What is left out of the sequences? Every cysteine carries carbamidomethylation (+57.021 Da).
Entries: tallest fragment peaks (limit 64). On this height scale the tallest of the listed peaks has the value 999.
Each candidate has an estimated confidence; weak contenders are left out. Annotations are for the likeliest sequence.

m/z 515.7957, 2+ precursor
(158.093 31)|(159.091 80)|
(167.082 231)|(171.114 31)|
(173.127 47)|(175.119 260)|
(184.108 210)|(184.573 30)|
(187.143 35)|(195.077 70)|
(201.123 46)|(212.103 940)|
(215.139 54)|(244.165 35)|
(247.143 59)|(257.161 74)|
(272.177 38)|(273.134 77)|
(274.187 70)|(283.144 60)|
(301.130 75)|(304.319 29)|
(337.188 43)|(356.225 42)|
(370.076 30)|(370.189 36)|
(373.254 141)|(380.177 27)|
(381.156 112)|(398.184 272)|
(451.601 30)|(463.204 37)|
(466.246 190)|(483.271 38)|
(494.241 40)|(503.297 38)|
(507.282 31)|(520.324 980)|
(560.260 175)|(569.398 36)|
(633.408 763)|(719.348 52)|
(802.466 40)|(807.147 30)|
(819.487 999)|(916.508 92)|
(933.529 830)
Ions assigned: 175.119: y1 +R; 274.187: y2 +V; 373.254: y3 +V; 520.324: y4 +F; 633.408: y5 +I; 819.487: y6 +W; 933.529: y7 +N; 212.103: b2 +PN; 398.184: b3 +W; 158.093: y1-NH3; 257.161: y2-NH3; 356.225: y3-NH3; 503.297: y4-NH3; 802.466: y6-NH3; 916.508: y7-NH3; 195.077: b2-NH3; 381.156: b3-NH3; 494.241: b4-NH3; 184.108: a2; 370.189: a3; 507.282: p-NH3++; 247.143: int. FV; 273.134: int. NW-CO; 301.130: int. NW; 159.091: immonium W
Peptide: PNWIFVVR
How sure: 0.99
Other contenders: none
Modifications: none | Molecular formula: C51H75N13O10 | Calculated mass: 1029.5760 Da | Precursor error: +0.8 ppm | Matched intensity: 83% | Protein match: Succinyl-CoA ligase beta subunit (sucC1, O67330) | Species: Aquifex aeolicus | Observed mass: 1029.577 Da | Order not fixed by the main ion series: none

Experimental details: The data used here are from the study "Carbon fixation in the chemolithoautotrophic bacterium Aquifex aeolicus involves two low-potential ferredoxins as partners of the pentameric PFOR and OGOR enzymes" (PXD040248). Sample organism: Aquifex aeolicus. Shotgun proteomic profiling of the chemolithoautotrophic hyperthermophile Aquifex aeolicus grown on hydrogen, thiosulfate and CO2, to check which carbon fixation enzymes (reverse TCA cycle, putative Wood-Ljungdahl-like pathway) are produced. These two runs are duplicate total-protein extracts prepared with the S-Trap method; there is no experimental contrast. Conditions of this sample: strain: VF5; material: cells; medium: SME mineral medium with H2/CO2 and thiosulfate; time: late exponential phase; extract: soluble fraction. Protease for the digest: trypsin. The measurements used Q Exactive as the mass spectrometer and HCD for fragmentation.